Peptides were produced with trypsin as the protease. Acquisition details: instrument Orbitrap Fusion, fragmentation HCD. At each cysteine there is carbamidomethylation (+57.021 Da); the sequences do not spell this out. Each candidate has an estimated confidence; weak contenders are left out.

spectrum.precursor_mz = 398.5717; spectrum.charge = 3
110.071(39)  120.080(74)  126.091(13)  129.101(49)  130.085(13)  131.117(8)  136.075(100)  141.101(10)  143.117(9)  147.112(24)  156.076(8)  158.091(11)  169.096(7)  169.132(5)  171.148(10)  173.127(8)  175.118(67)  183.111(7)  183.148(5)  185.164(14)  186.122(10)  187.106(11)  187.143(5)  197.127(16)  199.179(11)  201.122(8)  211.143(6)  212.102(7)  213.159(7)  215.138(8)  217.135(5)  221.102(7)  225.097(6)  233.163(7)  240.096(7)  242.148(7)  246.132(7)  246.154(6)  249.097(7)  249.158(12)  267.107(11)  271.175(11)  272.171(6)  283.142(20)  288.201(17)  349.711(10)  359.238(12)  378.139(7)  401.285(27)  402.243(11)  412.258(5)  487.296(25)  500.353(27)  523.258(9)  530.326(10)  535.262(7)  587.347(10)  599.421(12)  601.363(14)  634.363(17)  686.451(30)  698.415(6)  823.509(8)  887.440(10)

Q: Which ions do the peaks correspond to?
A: y1 at 175.118; y2 at 288.201; y3 at 401.285; y4 at 500.353; y5 at 599.421; y6 at 686.451; y7 at 823.509; y7++ at 412.258; b2 at 242.148; y1-NH3 at 158.091; y2-NH3 at 271.175; Imm-H at 110.071

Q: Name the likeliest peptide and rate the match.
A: LQEHSVVLIR
Match confidence: 0.99

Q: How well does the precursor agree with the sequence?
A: Calculated m/z 398.5715 implies an error of +0.4 ppm.

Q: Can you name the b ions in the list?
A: b2.

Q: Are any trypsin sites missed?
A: No missed cleavages.